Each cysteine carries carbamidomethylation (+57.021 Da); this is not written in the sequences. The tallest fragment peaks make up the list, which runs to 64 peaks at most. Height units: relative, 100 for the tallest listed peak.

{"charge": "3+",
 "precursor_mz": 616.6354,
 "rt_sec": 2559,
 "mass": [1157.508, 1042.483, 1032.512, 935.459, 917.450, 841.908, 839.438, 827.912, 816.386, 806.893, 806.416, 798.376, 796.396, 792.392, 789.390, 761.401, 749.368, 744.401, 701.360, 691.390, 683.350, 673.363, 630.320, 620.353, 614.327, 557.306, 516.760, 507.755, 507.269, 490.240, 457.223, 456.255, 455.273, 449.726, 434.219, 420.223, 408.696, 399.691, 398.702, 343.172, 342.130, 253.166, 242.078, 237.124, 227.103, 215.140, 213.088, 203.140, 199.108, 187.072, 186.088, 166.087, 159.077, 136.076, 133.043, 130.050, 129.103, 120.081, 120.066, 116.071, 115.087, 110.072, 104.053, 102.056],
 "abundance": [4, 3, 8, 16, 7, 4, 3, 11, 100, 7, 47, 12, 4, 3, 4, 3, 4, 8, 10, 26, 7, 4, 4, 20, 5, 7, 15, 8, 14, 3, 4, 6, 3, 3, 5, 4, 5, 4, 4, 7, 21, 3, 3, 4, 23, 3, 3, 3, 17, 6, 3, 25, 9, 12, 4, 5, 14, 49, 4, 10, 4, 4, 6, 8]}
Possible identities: {"GERLTGSDPEDALRNAF": 0.99}
PTMs: none
Share of listed intensity explained: 80%
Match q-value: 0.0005
Precursor neutral mass: 1846.884 Da
Order taken from the database: G1-E2
Peak labels: imm(E) 102.056, imm(F) 120.081, a2 159.077, y1 166.087, internal NA 186.088, b2 187.072, internal PE-CO 199.108, internal DP 213.088, internal LT 215.140, internal PE 227.103, y2 237.124, internal DPE 342.130, b3 343.172, b8-H2O++ 399.691, b8++ 408.696, internal ALRN 455.273, b4 456.255, b9++ 457.223, y4-NH3 490.240, y4 507.269, y9-H2O++ 507.755, y9++ 516.760, b5 557.306, b6 614.327, y5 620.353, a7 673.363, b7-H2O 683.350, y6 691.390, b7 701.360, b14++ 749.368, y7-NH3 789.390, b8-H2O 798.376, y7 806.416, b8 816.386, b16++ 841.908, y8-H2O 917.450, y8 935.459, y9 1032.512, b10 1042.483, b11 1157.508

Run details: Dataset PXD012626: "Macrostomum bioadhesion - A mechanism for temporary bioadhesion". The biological material was derived from Macrostomum lignano. Recorded for this sample: strain: DV1; material: tail tissue; extract: deglycosylated. Protease for the digest: Lys-N. Fragment spectra were generated by HCD and measured on Q Exactive.